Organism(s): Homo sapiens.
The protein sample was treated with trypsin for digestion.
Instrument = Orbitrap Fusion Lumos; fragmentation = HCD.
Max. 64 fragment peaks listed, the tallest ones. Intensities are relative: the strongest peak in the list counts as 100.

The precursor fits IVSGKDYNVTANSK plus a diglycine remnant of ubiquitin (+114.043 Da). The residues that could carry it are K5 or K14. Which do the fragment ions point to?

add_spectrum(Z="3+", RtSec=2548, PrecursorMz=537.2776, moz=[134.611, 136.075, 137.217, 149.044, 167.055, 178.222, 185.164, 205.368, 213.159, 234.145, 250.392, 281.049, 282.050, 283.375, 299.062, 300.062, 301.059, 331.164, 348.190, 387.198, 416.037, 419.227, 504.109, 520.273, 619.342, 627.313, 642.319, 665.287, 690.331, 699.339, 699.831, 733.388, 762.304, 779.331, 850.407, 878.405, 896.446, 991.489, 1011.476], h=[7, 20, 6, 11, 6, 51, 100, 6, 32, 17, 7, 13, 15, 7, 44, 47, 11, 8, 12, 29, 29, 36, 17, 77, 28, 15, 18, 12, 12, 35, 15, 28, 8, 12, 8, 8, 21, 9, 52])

The fragment evidence, y4 at 419.227, y5 at 520.273 and y9 at 1011.476, agrees with K5 but not with K14. The modification sits at K5, so the peptide is IVSGK(gg)DYNVTANSK.

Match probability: 0.99
Peak identities: imm(Y) = 136.075, a2 = 185.164, b2 = 213.159, y2 = 234.145, y3-NH3 = 331.164, y3 = 348.190, internal SGK(gg) = 387.198, y4 = 419.227, y5 = 520.273, y6 = 619.342, y10^2 = 627.313, y12-H2O^2 = 690.331, y12^2 = 699.339, y7 = 733.388, y8 = 896.446, b8 = 991.489, y9 = 1011.476